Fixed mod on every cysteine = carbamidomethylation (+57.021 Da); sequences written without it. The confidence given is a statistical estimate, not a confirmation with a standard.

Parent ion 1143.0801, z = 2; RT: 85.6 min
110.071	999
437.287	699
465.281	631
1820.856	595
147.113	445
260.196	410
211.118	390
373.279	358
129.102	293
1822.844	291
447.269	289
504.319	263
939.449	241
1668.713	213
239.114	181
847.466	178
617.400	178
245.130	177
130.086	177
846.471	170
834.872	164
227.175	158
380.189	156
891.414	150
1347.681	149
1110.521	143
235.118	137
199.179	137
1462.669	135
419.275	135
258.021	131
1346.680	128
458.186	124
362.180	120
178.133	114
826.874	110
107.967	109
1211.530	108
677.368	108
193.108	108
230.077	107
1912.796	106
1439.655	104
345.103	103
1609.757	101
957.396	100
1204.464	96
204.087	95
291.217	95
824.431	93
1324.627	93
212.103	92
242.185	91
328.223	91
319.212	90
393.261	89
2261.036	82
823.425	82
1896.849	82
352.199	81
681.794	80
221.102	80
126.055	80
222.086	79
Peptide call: IITHPN(+0.98)FN(+0.98)GNTLDNDIMLIK
How sure: 90%
PTMs: deamidation on N6 and deamidation on N8; Molecular formula: C101H161N25O33S; Precursor mass error: +2.1 ppm; Matched intensity: 73%; Cleavages seen: 14 of 19; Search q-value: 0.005; Residues the ladder does not order: P5-N6, G9-N10, T11-L12, N14-D15
Labelled peaks: 147.113 (y1 +K); 260.196 (y2 +I); 373.279 (y3 +L); 504.319 (y4 +M); 617.400 (y5 +I); 846.471 (y7 +ND); 1346.680 (y12); 1820.856 (y16); 227.175 (b2 +II); 328.223 (b3 +T); 465.281 (b4 +H); 677.368 (b6 +PN(+0.98)); 824.431 (b7 +F); 939.449 (b8 +N(+0.98)); 1110.521 (b10 +GN); 1324.627 (b12 +TL); 1439.655 (b13 +D); 834.872 (b15(2+) +ND); 891.414 (b16(2+) +I); 129.102 (y1-H2O); 130.086 (y1-NH3); 242.185 (y2-H2O); 447.269 (b4-H2O); 199.179 (a2); 437.287 (a4); 211.118 (internal-TH-CO); 221.102 (internal-TH-H2O); 230.077 (internal-DN); 235.118 (internal-HP); 239.114 (internal-TH); 245.130 (internal-IM); 345.103 (internal-DND); 352.199 (internal-ITH); 458.186 (internal-LDND); 110.071 (Imm-H); 1347.681 (y12 13C)

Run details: Species in the dataset: Physcomitrium patens and Arabidopsis thaliana. Protease used: trypsin. Recorded on Q Exactive.